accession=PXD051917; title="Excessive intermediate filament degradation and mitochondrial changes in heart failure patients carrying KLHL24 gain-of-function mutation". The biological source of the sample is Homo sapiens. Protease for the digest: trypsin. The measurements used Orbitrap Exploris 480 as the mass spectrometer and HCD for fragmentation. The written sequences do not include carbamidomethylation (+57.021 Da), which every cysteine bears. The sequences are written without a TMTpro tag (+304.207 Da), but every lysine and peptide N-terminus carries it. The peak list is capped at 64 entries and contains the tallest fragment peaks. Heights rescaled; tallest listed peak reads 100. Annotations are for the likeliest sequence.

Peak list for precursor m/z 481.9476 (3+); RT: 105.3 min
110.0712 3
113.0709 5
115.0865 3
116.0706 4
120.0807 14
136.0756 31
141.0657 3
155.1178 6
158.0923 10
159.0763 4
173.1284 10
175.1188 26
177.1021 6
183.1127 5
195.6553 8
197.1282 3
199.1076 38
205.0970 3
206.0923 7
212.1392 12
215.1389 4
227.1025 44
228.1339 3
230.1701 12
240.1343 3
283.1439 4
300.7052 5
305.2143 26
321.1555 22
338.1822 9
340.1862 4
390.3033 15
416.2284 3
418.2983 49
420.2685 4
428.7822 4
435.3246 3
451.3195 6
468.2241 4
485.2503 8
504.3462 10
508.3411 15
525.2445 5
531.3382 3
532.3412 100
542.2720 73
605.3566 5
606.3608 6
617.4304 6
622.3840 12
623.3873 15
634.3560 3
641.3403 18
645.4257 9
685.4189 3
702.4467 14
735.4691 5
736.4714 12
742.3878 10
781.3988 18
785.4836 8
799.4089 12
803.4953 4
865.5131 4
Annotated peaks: imm(F) = 120.0807 | imm(Y) = 136.0756 | int. GT-H2O = 141.0657 | y1-NH3 = 158.0923 | int. GT = 159.0763 | y1 = 175.1188 | int. GF-CO = 177.1021 | int. GF = 205.0970 | int. NL = 228.1339 | cleaved tag = 305.2143 | y2-NH3 = 321.1555 | y2 = 338.1822 | a1 = 390.3033 | b1 = 418.2983 | y3-NH3 = 468.2241 | y3 = 485.2503 | a2 = 504.3462 | y4-NH3 = 525.2445 | b2 = 532.3412 | y4 = 542.2720 | a3 = 617.4304 | y5 = 641.3403 | b3 = 645.4257 | b4-NH3 = 685.4189 | b4 = 702.4467 | y6 = 742.3878 | y7-H2O = 781.3988 | b5-H2O = 785.4836 | y7 = 799.4089 | b5 = 803.4953
Leading candidate: LNLGTVGFYR
Chance of being right: 99%
Mods: only the fixed ones; Chemical formula: C61[13C]7H107N15[15N]2O17; Monoisotopic mass: 1442.8206 Da; Error: +0.2 ppm; Share of listed intensity explained: 65%; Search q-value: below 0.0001; Protein match: Puromycin-sensitive aminopeptidase (NPEPPS, P55786); Organism: Homo sapiens; Neutral mass: 1442.821 Da